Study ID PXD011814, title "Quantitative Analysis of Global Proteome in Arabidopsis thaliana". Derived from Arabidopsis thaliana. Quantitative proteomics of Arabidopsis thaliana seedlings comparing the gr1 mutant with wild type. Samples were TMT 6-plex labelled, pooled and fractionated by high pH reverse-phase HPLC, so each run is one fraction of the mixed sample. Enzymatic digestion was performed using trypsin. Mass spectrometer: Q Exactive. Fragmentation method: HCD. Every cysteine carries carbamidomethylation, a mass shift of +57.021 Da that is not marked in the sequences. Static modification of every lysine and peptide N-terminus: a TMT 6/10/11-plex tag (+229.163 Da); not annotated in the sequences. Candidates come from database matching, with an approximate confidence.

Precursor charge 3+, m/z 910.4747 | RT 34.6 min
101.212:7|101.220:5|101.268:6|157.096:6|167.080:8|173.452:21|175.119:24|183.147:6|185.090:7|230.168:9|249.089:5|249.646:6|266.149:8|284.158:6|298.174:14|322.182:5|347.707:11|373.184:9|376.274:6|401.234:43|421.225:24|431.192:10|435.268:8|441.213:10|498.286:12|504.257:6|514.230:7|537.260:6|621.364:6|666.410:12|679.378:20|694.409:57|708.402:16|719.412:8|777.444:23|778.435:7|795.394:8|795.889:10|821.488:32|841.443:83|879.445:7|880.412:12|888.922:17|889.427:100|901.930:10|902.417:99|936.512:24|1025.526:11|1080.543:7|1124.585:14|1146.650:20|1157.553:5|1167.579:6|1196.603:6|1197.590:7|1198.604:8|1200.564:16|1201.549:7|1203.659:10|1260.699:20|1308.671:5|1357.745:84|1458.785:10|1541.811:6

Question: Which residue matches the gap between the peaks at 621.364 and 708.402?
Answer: Spacing 87.038 -> serine (S), residue mass 87.032.

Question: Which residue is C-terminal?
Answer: It is arginine (R).

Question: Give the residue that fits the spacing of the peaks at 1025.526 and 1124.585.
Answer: The step is 99.059; valine (V) has residue mass 99.068 and matches it.

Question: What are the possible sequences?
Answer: GNPPVM(ox)PSVM(ox)TPGGPLDLSSVLFR, probability 99%

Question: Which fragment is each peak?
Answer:
157.10 → internal PS-CO
167.08 → internal PS-H2O
175.12 → y1
185.09 → internal PS
230.17 → intact tag
249.09 → internal M(ox)T
266.15 → internal PSV-H2O
284.16 → internal PSV
322.18 → y2
401.23 → b2
431.19 → internal VM(ox)PS
435.27 → y3
441.21 → internal PPVM(ox)
498.29 → b3
621.36 → y5
666.41 → a5
679.38 → y13++
694.41 → b5
708.40 → y6
777.44 → b6-CH4SO
821.49 → y7
841.44 → b6
936.51 → y8
1025.53 → b8
1124.59 → b9
1146.65 → y10
1203.66 → y11
1260.70 → y12
1308.67 → b11-CH4SO
1357.75 → y13
1458.79 → y14

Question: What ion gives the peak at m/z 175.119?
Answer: The annotation at m/z 175.119 is y1, which stands for the last residue (R), charge 1+.